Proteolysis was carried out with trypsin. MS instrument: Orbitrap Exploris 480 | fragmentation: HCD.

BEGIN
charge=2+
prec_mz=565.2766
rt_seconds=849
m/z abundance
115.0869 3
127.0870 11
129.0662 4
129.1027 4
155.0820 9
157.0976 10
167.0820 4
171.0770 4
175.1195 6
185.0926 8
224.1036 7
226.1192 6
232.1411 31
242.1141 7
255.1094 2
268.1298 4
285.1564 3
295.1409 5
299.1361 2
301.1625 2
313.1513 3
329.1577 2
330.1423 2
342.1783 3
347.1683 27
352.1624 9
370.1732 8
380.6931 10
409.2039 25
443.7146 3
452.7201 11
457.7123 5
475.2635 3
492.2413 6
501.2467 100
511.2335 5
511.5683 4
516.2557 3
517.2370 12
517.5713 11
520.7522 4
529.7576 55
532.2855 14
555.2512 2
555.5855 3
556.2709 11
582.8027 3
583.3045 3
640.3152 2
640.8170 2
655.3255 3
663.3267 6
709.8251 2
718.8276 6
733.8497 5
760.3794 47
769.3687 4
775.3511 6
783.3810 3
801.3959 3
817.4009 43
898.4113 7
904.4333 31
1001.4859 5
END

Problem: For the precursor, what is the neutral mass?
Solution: Applying (m/z − 1.00728) × 2 yields 1128.539 Da.

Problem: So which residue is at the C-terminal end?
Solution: R = arginine.

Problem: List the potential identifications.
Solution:
#1 AGPSGPMGKDGR (confidence 0.99)

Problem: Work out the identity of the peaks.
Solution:
int(GP-CO) 127.0870
b2 129.0662
int(GP) 155.0820
int(PS-CO) 157.0976
int(PS-H2O) 167.0820
y1 175.1195
int(PS) 185.0926
int(GPS-H2O) 224.1036
b3 226.1192
y2 232.1411
int(GPS) 242.1141
a4 285.1564
b4-H2O 295.1409
int(GPSG) 299.1361
b4 313.1513
y3-H2O 329.1577
y3-NH3 330.1423
a5 342.1783
y3 347.1683
b5-H2O 352.1624
b5 370.1732
y7++ 380.6931
y8++ 409.2039
y9-H2O++ 443.7146
y9++ 452.7201
y4 475.2635
y10-H2O++ 492.2413
y10++ 501.2467
y11-H2O++ 520.7522
y11++ 529.7576
y5 532.2855
p-H2O++ 556.2709
y6 663.3267
y7 760.3794
b9 783.3810
y8 817.4009
b10 898.4113
y9 904.4333
y10 1001.4859

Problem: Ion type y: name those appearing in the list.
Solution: y1, y2, y3, y4, y5, y6, y7, y8, y9, y10 and y11.

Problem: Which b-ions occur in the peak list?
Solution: b2, b3, b4, b5, b9 and b10.

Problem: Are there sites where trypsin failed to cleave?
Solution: 1; cleavage was missed after K9.

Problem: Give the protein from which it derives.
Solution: Collagen type I alpha 2 chain (COL1A2, A0A8C8XMR9, Panthera leo), residues 1057 to 1068 (not unique: other genes encoding it, 1).